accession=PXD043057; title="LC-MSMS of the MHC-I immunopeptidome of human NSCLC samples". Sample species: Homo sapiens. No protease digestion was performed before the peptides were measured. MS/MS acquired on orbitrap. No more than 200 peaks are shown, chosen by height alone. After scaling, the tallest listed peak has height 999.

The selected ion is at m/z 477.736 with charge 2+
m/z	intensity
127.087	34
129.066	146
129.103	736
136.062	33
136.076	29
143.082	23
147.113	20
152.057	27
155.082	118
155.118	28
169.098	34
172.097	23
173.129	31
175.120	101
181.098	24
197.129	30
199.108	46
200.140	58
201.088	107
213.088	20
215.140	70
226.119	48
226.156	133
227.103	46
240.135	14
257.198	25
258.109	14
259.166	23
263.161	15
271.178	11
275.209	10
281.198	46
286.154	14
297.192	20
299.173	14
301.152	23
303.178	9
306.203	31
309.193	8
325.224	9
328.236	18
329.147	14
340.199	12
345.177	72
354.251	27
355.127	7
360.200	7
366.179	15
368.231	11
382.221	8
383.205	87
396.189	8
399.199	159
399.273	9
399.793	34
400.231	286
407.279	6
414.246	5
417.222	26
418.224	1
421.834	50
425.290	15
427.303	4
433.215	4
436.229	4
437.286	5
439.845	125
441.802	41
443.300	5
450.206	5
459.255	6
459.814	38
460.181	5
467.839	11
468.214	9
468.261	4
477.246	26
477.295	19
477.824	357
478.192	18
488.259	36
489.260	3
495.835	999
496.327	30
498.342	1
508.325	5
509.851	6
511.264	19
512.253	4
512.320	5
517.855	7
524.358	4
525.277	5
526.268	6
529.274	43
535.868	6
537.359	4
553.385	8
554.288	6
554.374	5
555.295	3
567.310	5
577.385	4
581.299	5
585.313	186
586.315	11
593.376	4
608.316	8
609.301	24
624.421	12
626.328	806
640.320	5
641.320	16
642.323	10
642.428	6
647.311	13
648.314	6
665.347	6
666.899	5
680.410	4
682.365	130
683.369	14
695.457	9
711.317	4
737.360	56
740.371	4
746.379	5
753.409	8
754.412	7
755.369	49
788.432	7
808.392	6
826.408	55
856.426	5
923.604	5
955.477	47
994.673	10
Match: GAAEPEPQR, 99%
Chemical formula: C39H63N13O15
Cleavages seen: 7 of 8
Protein's organism: Homo sapiens
Stretches of unproven order: G1-A2
Peak labels: {"626.328": "y5", "400.231": "y3", "129.066": "b2", "175.120": "y1", "383.205": "y3-NH3", "737.360": "y6-H2O", "826.408": "y7", "755.369": "y6", "529.274": "y4", "609.301": "y5-NH3", "301.152": "a4", "511.264": "y4-H2O", "286.154": "y2-NH3", "329.147": "b4", "303.178": "y2", "382.221": "y3-H2O", "608.316": "y5-H2O", "808.392": "y7-H2O", "512.253": "y4-NH3"}